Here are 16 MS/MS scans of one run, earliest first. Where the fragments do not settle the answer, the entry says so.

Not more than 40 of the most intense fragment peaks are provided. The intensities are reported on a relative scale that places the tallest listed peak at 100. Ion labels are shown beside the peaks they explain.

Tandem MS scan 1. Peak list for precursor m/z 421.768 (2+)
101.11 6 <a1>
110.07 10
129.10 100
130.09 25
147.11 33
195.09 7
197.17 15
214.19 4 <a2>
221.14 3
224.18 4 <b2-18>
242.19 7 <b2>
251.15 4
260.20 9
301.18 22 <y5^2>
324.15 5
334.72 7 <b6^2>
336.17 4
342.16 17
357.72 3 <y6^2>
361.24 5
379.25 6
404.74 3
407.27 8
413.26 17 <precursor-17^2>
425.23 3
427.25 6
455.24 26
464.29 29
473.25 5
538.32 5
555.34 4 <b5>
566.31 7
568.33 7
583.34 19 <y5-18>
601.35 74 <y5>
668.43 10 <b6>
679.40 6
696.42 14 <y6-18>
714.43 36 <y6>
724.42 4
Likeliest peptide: KLMS[-18.0106]LIR
Est. probability: 55%

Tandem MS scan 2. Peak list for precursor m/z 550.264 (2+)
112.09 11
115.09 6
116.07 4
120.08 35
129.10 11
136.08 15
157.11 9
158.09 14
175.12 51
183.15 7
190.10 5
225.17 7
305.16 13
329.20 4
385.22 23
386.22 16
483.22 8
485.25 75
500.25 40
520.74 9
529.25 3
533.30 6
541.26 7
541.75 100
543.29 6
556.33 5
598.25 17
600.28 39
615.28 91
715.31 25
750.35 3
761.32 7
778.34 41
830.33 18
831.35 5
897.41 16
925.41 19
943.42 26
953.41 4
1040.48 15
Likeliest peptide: unassigned

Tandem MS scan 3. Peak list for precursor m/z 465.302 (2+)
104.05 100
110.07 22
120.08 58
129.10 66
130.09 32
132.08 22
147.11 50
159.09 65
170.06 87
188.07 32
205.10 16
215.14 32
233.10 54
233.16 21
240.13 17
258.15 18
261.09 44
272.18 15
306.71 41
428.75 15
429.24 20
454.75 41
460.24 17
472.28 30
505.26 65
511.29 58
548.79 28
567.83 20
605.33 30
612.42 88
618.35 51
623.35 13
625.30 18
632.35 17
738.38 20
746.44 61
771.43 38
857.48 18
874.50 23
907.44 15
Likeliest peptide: unknown

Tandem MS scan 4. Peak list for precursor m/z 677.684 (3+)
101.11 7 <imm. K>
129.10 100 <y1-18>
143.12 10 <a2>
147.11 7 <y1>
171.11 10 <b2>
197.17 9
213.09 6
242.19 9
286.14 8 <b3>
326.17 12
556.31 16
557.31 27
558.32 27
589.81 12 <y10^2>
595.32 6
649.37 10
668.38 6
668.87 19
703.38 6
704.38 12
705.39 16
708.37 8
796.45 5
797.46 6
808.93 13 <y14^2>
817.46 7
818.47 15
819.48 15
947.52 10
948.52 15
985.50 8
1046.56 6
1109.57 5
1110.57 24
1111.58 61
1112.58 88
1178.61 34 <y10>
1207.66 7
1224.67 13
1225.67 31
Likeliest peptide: VAN[+0.9840]EPDLLPEASYKEQVK
Est. probability: 85%

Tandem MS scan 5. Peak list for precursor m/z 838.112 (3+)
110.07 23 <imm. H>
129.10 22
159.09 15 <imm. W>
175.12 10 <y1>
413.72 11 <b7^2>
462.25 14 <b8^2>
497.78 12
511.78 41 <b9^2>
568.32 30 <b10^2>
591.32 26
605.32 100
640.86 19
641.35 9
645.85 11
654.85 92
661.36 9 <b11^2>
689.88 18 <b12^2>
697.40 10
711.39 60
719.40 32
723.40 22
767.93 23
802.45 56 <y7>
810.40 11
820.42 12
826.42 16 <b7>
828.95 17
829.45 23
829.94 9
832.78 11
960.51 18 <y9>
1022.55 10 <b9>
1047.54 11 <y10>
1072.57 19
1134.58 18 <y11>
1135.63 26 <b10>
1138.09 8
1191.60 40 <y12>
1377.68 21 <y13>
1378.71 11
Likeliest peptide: ASFHNRIPVIWGSSGTTEVVAQR
Est. probability: 90%

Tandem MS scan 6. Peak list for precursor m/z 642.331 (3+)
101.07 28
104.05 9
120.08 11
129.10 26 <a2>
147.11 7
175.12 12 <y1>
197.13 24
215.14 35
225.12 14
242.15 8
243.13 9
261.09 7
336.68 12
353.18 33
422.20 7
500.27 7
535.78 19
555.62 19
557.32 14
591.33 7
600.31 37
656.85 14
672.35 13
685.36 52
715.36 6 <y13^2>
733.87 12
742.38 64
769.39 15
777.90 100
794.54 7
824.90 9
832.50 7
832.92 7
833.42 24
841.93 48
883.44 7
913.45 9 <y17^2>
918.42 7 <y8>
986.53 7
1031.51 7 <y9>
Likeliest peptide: VGD[-18.0106]EIEVAVIKAEDNEGR
Est. probability: 20%
Close rivals: VGDE[-18.0106]IEVAVIKAEDNEGR (15%)
Positional isomers that this scan does not fully resolve.

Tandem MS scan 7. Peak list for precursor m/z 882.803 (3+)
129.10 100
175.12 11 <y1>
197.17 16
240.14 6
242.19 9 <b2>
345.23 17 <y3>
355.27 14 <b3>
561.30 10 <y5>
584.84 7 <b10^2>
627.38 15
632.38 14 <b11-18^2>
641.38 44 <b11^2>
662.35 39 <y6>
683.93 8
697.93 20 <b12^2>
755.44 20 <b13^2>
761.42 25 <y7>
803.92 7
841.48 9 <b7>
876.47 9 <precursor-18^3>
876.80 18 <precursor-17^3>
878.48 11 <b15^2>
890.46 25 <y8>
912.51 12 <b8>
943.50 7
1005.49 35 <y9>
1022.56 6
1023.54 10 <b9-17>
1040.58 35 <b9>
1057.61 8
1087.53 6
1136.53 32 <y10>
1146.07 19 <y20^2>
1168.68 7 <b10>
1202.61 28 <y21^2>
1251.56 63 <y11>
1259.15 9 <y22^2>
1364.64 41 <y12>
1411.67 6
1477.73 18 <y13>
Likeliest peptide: KILTQQEAQKLIDMDEVTTDAVR as its M+1 isotope
Est. probability: 45%
Close rivals: KILTQQEAQKLIDMDEVTSEAVR as its M+1 isotope (40%)
The fragments do not clearly separate these candidates.

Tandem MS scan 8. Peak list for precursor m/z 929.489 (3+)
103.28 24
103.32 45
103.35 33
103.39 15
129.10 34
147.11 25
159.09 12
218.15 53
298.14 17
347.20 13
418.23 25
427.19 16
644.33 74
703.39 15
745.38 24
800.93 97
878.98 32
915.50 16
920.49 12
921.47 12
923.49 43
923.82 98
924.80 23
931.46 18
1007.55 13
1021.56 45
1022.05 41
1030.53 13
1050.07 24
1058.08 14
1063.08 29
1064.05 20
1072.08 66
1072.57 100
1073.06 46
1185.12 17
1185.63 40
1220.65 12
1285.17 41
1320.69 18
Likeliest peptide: unassigned

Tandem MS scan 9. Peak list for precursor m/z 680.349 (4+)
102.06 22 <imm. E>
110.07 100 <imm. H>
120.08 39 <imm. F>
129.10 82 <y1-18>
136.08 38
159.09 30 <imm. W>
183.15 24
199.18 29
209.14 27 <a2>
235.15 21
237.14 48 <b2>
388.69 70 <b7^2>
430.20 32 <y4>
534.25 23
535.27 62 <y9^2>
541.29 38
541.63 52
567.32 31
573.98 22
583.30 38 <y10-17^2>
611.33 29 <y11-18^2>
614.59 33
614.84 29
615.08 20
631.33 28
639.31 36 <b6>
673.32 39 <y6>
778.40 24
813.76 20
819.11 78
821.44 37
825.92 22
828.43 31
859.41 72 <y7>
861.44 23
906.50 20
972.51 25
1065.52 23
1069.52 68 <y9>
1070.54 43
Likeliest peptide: HVDSTVHLFEKWGLPIWKDEN[-17.0265]GK
Est. probability: 35%

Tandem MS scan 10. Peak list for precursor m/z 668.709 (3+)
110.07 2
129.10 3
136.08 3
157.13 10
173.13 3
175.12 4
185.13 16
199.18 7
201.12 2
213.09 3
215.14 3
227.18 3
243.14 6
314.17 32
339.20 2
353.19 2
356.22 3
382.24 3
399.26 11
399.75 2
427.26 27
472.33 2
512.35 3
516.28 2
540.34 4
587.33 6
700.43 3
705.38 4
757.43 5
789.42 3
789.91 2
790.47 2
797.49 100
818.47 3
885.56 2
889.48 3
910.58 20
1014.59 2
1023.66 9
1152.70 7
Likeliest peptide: no peptide assigned

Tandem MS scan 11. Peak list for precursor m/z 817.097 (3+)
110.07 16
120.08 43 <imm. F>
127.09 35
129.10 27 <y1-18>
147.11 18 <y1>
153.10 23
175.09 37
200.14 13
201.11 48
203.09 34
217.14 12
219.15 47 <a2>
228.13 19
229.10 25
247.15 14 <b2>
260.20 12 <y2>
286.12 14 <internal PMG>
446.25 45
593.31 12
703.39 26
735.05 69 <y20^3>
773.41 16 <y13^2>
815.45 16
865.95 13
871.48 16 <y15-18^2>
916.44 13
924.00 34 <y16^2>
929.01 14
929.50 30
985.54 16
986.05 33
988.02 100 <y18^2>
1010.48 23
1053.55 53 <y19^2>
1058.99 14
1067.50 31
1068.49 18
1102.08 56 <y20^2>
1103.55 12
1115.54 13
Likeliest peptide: FVPMGASTIPLRGSEDIMWTIK
Est. probability: 90%

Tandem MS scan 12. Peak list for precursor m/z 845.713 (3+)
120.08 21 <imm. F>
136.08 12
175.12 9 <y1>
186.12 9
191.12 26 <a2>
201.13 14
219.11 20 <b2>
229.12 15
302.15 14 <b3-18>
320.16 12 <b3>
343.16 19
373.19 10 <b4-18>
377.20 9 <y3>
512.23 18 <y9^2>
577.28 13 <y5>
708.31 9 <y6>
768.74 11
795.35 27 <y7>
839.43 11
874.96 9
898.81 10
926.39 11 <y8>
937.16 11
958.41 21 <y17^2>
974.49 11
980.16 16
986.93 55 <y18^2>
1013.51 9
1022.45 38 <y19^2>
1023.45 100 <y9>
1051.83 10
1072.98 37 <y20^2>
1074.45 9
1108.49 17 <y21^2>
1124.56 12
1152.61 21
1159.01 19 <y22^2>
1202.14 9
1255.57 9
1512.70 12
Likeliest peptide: AFTATAGPGNTLMQEPMSMAEAMR and a sodium ion in place of a proton (+21.982 Da), position not fixed by the fragments
Est. probability: 90%

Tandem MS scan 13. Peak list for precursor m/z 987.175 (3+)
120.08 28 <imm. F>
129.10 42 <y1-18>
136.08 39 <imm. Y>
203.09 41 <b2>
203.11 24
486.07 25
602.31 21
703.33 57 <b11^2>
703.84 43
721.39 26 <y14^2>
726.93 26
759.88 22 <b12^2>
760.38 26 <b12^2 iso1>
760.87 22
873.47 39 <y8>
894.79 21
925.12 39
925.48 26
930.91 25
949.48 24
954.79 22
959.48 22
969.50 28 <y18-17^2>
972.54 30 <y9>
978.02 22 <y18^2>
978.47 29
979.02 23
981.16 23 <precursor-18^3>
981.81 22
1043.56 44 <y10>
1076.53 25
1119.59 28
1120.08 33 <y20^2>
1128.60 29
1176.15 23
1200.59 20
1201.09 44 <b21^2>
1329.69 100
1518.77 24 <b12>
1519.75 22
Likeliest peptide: MALYEIFHREDIPN[+0.9840]SVAVNEAVELAK
Est. probability: 60%
Close rivals: MALYEIFHREDIPNSVAVNEAVELAK as its M+1 isotope (20%)
A deamidated peptide is hard to tell from a heavier isotope of the unmodified one.

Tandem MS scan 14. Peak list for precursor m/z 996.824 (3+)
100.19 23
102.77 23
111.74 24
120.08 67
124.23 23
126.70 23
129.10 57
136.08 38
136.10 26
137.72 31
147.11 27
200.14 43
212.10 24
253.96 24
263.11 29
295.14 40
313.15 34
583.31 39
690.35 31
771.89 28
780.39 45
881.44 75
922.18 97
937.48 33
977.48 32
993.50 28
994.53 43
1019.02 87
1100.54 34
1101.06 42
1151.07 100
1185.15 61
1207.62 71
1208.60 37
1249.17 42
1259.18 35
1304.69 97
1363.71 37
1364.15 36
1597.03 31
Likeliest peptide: no reliable match

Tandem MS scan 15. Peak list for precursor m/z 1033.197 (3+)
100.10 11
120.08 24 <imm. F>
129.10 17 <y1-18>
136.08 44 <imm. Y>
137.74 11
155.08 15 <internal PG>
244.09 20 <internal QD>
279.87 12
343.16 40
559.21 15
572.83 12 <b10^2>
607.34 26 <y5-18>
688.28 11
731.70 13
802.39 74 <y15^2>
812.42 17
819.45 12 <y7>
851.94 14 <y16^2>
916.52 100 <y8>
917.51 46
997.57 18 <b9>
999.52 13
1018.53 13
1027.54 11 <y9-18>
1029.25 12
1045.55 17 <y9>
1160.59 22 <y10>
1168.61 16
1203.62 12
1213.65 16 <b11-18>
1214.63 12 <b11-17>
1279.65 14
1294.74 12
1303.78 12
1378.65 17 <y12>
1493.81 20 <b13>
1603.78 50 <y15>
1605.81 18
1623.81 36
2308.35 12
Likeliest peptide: TIGQKLQDLFSYVPGASMDEPPPLTTYK as its M+1 isotope
Est. probability: 90%

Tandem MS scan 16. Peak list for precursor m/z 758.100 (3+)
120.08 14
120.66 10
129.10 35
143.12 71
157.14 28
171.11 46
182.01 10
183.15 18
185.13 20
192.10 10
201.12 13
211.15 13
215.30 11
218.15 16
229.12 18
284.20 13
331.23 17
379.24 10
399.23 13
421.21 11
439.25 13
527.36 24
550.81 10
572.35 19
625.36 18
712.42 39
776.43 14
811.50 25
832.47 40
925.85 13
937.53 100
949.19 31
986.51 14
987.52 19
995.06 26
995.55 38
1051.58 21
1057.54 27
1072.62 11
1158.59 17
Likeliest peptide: no reliable match

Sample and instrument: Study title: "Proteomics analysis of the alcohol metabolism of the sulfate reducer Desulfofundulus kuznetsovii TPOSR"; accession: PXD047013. In terms of species, the sample is from Desulfofundulus sp. TPOSR. Cell pellets sonicated in Tris-HCl, reduced (DTT), denatured (urea), alkylated (acrylamide), protein aggregation capture on magnetic beads, trypsin digestion, C8 cleanup; nanoLC C18 50 min gradient, Orbitrap Exploris 480 MS/MS, label-free quantification. Conditions of this sample: strain: TPOSR (DSM 110707); genome: GCF_011393055.1; material: cells; treatment: lactate (20 mM) as electron donor; time: mid-exponential phase. Proteolysis was carried out with trypsin. Instrument: Orbitrap Exploris 480, HCD.